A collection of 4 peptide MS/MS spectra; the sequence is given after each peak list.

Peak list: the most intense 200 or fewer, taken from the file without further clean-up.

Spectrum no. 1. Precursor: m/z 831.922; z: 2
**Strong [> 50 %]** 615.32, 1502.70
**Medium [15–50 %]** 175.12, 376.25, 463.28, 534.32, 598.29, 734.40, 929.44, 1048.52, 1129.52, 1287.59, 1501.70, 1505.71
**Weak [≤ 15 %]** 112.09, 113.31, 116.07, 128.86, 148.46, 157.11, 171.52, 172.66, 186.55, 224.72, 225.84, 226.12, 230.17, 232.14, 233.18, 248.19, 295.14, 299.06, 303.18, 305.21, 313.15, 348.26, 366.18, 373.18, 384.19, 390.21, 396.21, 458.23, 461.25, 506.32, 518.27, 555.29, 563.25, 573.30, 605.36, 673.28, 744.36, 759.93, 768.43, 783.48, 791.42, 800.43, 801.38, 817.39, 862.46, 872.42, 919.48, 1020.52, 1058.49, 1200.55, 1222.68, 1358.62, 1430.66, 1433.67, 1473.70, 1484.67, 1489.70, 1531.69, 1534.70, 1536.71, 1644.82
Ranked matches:
* [TMTpro]-ASAAEGAGEPGASAGR - 99%
Observed mass: 1661.829 Da | Residues whose order the peaks leave open: none
Annotated peaks:
m/z 112.09: imm(R-NH3)
m/z 157.11: y1-H2O
m/z 175.12: y1
m/z 226.12: internal-PGA
m/z 232.14: y2
m/z 303.18: y3
m/z 305.21: tag ion
m/z 313.15: internal-PGAS
m/z 348.26: a1
m/z 373.18: y4-NH3
m/z 376.25: b1
m/z 384.19: internal-PGASA
m/z 390.21: y4
m/z 461.25: y5
m/z 463.28: b2
m/z 506.32: a3
m/z 518.27: y6
m/z 534.32: b3
m/z 598.29: y7-NH3
m/z 605.36: b4
m/z 615.32: y7
m/z 734.40: b5
m/z 744.36: y8
m/z 791.42: b6
m/z 801.38: y9
m/z 862.46: b7
m/z 872.42: y10
m/z 919.48: b8
m/z 929.44: y11
m/z 1020.52: a9
m/z 1048.52: b9
m/z 1058.49: y12
m/z 1129.52: y13
m/z 1200.55: y14
m/z 1287.59: y15

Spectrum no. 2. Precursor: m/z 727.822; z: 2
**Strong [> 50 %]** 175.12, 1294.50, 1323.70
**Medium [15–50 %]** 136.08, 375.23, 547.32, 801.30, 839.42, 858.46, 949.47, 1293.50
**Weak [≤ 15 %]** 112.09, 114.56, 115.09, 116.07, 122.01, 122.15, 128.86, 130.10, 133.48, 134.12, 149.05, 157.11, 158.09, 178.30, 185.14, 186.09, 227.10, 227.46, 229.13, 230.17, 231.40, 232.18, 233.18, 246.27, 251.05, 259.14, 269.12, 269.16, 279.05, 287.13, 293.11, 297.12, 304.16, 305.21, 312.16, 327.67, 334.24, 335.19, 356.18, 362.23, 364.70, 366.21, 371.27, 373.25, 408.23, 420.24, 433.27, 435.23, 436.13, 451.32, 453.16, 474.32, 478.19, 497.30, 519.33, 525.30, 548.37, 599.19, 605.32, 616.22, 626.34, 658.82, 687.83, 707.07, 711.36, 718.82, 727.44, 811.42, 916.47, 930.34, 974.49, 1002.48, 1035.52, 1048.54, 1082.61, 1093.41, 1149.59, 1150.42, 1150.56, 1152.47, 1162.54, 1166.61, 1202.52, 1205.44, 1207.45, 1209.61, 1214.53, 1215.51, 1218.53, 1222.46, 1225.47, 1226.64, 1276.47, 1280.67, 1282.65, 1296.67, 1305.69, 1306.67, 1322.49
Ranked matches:
* [+304.2071]-GYEGQYC[+45.9877]ER - 90%
Observed mass: 1453.629 Da
Annotated peaks:
m/z 112.09: imm(R-NH3)
m/z 136.08: imm(Y)
m/z 157.11: y1-H2O
m/z 158.09: y1-NH3
m/z 175.12: y1
m/z 287.13: y2-NH3
m/z 304.16: y2
m/z 305.21: tag ion
m/z 334.24: a1
m/z 362.23: b1
m/z 436.13: y3-NH3
m/z 453.16: y3
m/z 478.19: internal-YEGQ
m/z 497.30: a2
m/z 525.30: b2
m/z 599.19: y4-NH3
m/z 616.22: y4
m/z 626.34: a3
m/z 711.36: b4
m/z 718.82: p-H2O^2
m/z 801.30: y6
m/z 811.42: a5
m/z 839.42: b5
m/z 930.34: y7
m/z 974.49: a6
m/z 1002.48: b6
m/z 1093.41: y8

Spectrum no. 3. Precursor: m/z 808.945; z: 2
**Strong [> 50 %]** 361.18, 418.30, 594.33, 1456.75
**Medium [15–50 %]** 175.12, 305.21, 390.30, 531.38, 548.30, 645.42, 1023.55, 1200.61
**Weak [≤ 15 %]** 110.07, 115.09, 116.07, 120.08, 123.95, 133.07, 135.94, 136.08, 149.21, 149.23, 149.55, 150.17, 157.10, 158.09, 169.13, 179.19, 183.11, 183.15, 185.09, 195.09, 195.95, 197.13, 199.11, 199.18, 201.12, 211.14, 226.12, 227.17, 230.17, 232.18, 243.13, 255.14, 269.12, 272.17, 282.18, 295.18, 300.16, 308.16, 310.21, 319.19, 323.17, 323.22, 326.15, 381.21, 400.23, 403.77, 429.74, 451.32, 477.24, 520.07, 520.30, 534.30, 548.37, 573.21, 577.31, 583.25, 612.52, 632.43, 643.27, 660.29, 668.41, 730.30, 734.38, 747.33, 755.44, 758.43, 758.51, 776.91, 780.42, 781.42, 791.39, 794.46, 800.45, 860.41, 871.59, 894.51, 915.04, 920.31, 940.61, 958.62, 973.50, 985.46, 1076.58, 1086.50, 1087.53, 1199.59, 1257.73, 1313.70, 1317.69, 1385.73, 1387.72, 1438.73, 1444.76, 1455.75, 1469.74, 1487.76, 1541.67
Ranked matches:
* [+304.2071]-LLTC[+45.9877]IEPPQPR - 90%
Observed mass: 1615.875 Da
Annotated peaks:
m/z 158.09: y1-NH3
m/z 175.12: y1
m/z 255.14: y2-NH3
m/z 272.17: y2
m/z 305.21: tag ion
m/z 323.17: internal-PPQ
m/z 390.30: a1
m/z 400.23: y3
m/z 418.30: b1
m/z 531.38: b2
m/z 577.31: y5-NH3
m/z 594.33: y5
m/z 632.43: b3
m/z 781.42: b4
m/z 894.51: b5
m/z 985.46: y8
m/z 1023.55: b6
m/z 1086.50: y9
m/z 1199.59: y10

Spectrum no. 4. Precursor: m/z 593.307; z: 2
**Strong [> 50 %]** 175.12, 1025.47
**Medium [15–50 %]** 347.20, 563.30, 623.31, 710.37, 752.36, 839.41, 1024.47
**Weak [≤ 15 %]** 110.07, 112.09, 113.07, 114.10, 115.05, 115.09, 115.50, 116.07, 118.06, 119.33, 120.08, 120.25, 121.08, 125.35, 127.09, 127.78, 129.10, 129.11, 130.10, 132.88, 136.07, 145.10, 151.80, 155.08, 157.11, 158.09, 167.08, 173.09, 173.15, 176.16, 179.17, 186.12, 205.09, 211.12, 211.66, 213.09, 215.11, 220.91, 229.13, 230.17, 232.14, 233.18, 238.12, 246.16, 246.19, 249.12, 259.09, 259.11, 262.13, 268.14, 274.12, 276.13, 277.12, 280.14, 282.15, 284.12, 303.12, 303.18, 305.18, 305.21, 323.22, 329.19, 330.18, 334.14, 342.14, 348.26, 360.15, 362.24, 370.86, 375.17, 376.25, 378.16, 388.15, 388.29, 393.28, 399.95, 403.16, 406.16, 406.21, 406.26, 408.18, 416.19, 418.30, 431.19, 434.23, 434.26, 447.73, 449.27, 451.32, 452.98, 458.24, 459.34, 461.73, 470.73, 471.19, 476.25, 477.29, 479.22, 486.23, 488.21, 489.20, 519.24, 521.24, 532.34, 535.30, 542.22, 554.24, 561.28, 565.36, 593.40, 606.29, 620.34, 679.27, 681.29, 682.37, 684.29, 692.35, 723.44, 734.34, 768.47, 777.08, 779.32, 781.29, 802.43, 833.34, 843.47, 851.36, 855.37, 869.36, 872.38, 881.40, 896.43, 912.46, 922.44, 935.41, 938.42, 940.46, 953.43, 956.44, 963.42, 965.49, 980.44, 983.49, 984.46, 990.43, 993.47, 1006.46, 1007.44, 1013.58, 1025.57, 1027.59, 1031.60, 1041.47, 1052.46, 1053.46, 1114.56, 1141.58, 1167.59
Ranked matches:
* [TMTpro]-EEFETAR - 99%
Observed mass: 1184.599 Da | Residues whose order the peaks leave open: none
Annotated peaks:
m/z 112.09: imm(R-NH3)
m/z 120.08: imm(F)
m/z 121.08: imm(F) 13C
m/z 129.11: imm(R)
m/z 145.10: internal-TA-CO
m/z 155.08: internal-TA-H2O
m/z 157.11: y1-H2O
m/z 158.09: y1-NH3
m/z 173.09: internal-TA
m/z 175.12: y1
m/z 229.13: y2-NH3
m/z 246.16: y2
m/z 249.12: internal-EF-CO
m/z 259.11: internal-EF-H2O
m/z 277.12: internal-EF
m/z 305.21: tag ion
m/z 329.19: y3-H2O
m/z 330.18: y3-NH3
m/z 347.20: y3
m/z 360.15: internal-FET-H2O
m/z 378.16: internal-FET
m/z 388.15: internal-EFE-H2O
m/z 406.16: internal-EFE
m/z 406.26: a1
m/z 434.26: b1
m/z 458.24: y4-H2O
m/z 476.25: y4
m/z 535.30: a2
m/z 563.30: b2
m/z 606.29: y5-NH3
m/z 623.31: y5
m/z 682.37: a3
m/z 692.35: b3-H2O
m/z 710.37: b3
m/z 734.34: y6-H2O
m/z 752.36: y6
m/z 839.41: b4
m/z 912.46: a5
m/z 922.44: b5-H2O
m/z 940.46: b5

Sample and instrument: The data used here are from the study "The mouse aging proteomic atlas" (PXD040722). The sample derives from Mus musculus. Proteomic atlas of aging across eight mouse tissues (aorta, brain, heart, kidney, liver, lung, gastrocnemius muscle, abdominal skin) from male mice aged 6, 15, 24 and 30 months, with 4 biological replicates per age. Whole-tissue lysates and, for five tissues, a low-soluble protein-enriched fraction were analysed with TMT16plex labelling, so each multiplexed run combines all ages. The digesting enzyme was trypsin. Instrument = Orbitrap Fusion Lumos.